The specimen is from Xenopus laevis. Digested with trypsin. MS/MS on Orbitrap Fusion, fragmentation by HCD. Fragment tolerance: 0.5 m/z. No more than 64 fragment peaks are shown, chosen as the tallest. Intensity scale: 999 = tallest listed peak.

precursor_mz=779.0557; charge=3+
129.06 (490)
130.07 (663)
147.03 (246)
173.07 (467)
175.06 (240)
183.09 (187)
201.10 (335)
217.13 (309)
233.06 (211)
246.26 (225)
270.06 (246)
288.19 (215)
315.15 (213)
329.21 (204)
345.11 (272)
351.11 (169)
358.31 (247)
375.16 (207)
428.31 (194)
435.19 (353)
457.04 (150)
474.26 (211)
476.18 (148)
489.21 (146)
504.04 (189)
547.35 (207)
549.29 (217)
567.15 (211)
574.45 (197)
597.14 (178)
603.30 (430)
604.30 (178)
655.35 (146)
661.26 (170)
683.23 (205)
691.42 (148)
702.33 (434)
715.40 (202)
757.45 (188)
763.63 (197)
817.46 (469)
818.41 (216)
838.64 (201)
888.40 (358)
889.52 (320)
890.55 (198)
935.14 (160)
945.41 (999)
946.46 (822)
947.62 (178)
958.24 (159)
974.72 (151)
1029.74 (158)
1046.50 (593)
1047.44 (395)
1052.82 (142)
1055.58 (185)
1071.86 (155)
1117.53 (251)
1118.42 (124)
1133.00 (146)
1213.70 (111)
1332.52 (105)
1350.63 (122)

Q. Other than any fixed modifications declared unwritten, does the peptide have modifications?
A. The answer is no.

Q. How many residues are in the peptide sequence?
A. Number of residues: 23.

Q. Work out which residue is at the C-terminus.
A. R, that is, arginine.

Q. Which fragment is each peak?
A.
175.06  y1 +R
246.26  y2 +A
345.11  y3 +V
474.26  y4 +E
603.30  y5 +E
702.33  y6 +V
888.40  y8 +AD
945.41  y9 +G
1046.50  y10 +T
1117.53  y11 +A
201.10  b2 +IS
288.19  b3 +S
715.40  b7
1332.52  y13-NH3
183.09  b2-H2O
270.06  b3-H2O
173.07  a2
817.46  y7 or b17++
604.30  y5 isotope
1047.44  y10 isotope
1118.42  y11 isotope

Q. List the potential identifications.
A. ISSINSISALCEATGADVEEVAR
Reliability: confident

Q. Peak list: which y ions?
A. y1, y2, y3, y4, y5, y6, y8, y9, y10 and y11.

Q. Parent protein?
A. UDP-glucose 6-dehydrogenase (ugdh.S, Q56R95), residues 231 to 253 (not unique: other genes encoding it, 4).

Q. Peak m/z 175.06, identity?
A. The ion at m/z 175.06 is y1, corresponding to the last residue (R), charge 1+.